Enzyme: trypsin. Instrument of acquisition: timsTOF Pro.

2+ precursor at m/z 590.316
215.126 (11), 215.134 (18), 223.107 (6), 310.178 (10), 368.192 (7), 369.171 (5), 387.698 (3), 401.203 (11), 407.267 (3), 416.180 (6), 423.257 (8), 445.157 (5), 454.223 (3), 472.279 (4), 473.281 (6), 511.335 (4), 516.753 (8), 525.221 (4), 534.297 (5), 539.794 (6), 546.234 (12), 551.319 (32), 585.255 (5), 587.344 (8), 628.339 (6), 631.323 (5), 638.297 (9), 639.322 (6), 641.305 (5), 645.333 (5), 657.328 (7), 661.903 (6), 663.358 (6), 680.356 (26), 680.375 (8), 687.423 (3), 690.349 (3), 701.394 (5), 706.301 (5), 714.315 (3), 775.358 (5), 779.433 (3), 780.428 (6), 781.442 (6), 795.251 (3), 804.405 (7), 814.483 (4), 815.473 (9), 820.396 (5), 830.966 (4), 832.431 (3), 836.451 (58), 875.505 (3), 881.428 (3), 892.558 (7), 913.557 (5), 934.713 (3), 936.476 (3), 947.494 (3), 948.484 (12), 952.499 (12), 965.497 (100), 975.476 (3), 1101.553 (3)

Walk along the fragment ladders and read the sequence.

The neutral mass of the precursor (m/z 590.316, 2+) is 1178.617 Da.

The y series is read from the C-terminus and starts from water plus a proton (19.018):
y2 310.178: +291.160 = perhaps K + Y (order unknown)
y3 423.257: +113.079 = L/I
y4 551.319: +128.062 = Q
y5 680.356: +129.037 = E
y6 779.433: +99.077 = V
y7 836.451: +57.018 = G
y8 965.497: +129.046 = E
The last y ion falls 214.13 short of MH+, which corresponds to perhaps L/I + T (order unknown)

These steps get as far as (214.13 Da)EGVEQL(291.160 Da), leaving the gaps open. I and L are not distinguished.

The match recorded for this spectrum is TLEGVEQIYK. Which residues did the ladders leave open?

The gap of 214.13 is TL, calculated 214.132.
The gap of 291.160 is YK, calculated 291.158.
The peptide's calculated mass is 1178.618 Da.

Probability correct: 99%
Fragment matches:
965.497 → y8
836.451 → y7
551.319 → y4
680.356 → y5
401.203 → b4
310.178 → y2
423.257 → y3
539.794 → y9^2+
534.297 → y4-NH3
947.494 → y8-H2O
779.433 → y6